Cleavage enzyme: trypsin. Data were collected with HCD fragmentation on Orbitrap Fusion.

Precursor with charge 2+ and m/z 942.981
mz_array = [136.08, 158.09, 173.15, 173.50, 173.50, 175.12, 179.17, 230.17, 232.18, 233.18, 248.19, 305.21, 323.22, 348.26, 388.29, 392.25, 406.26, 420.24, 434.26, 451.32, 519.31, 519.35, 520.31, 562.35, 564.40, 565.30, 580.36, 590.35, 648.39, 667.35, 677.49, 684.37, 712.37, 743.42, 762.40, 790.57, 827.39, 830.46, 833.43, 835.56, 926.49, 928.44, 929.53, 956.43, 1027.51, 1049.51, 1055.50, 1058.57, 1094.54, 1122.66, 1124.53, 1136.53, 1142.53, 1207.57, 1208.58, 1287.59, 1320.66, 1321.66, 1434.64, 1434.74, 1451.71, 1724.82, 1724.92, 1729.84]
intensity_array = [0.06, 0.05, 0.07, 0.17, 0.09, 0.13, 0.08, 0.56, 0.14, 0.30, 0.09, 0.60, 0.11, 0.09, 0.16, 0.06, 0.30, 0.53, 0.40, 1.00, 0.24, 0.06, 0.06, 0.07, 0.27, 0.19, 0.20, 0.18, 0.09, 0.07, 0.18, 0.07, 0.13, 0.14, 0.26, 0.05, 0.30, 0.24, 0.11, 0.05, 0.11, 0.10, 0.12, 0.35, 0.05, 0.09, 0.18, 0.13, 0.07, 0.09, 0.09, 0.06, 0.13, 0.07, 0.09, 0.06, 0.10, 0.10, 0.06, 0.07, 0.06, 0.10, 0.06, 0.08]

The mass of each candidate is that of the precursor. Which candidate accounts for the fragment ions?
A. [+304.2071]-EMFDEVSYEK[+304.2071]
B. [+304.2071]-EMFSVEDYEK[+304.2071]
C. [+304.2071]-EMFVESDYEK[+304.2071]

A; [+304.2071]-EMFDEVSYEK[+304.2071]. Ion matches (b and y): 16 for A, 11 for B and 11 for C.

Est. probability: 0.99
Interpreted peaks:
imm. Y 136.08
whole tag 305.21
a1 406.26
b1 434.26
y1 451.32
y2-18 562.35
b2 565.30
y2 580.36
a3 684.37
b3 712.37
y3 743.42
b4 827.39
y4 830.46
a5 928.44
y5 929.53
b5 956.43
a6 1027.51
b6 1055.50
y6 1058.57
b7-18 1124.53
b7 1142.53
b8-18 1287.59
y8 1320.66
y8+i 1321.66
b9 1434.64
y9 1451.71
Probable co-eluting peptide: [+304.2071]-DVAGDASESALLK[+304.2071] (2+), giving b2 519.31, y2 564.40, b3 590.35, y3 677.49, b5 762.40, b6 833.43, y5 835.56, b8 1049.51, y8 1122.66, b10 1207.57